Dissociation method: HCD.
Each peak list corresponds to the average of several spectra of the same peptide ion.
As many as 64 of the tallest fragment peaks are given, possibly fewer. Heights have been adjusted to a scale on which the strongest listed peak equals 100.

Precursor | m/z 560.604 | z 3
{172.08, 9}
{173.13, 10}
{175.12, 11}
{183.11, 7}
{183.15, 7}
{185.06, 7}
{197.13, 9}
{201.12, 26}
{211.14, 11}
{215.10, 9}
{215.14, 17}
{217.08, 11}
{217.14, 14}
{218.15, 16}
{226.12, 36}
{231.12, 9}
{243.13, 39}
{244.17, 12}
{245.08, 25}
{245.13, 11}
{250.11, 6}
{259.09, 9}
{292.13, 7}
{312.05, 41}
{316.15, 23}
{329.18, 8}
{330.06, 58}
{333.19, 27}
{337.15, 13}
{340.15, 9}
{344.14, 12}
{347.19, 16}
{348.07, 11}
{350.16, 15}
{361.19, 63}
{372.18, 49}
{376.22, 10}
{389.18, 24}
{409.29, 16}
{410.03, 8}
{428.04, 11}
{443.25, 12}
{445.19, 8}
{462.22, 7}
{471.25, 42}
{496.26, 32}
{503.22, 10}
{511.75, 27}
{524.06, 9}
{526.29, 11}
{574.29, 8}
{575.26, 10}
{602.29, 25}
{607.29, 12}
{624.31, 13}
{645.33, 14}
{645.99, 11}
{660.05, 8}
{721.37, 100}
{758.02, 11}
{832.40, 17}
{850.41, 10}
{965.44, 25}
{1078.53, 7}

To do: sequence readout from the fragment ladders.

From precursor m/z 560.604 and charge 3+, the neutral mass comes to 1678.790 Da.

y ions in order from the C-terminus, measured from water plus a proton (19.018):
y2 333.19: +314.17 = a mass that would fit K + W
y3 496.26: +163.07 = Y
y4 624.31: +128.05 = Q
y5 721.37: +97.06 = P
y6 850.41: +129.04 = E
y7 965.44: +115.03 = D
Mass difference, last y ion to MH+: 714.36 = an unresolved gap

b-ion series, N-terminus onward, starting at 1.007 (a proton):
b2 243.13: +242.12 = a mass that would fit E + L/I, or K + N
b3 372.18: +129.05 = E
b4 471.25: +99.07 = V
b5 602.29: +131.04 = M

Across the two ladders, b 602.29 to the complement of y 965.44: 113.07 = L/I

Reading, N- to C-terminus: [242.12 Da]EVMLDEPQY[314.17 Da] (unresolved stretches are given as masses). Mass does not tell L from I, so L stands for either.

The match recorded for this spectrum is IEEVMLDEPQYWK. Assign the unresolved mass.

242.12 = IE (calculated 242.127)
314.17 = WK (calculated 314.174)
The whole peptide comes to 1678.791 Da, against 1678.790 measured.

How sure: 0.99
Peak assignments: a2+ (215.14), internal-DE-CO (217.08), internal-ML-CO (217.14), internal-PQ (226.12), internal-VM (231.12), b2+ (243.13), internal-DE (245.08), internal-ML (245.13), internal-EE (259.09), internal-QY (292.13), y2+ (333.19), y5++ (361.19), b3+ (372.18), internal-PQY (389.18), a4+ (443.25), b4+ (471.25), y3+ (496.26), a5+ (574.29), internal-PQYW (575.26), b5+ (602.29), y4-NH3+ (607.29), y4+ (624.31), y5+ (721.37), y6-H2O+ (832.40), y6+ (850.41), y7+ (965.44)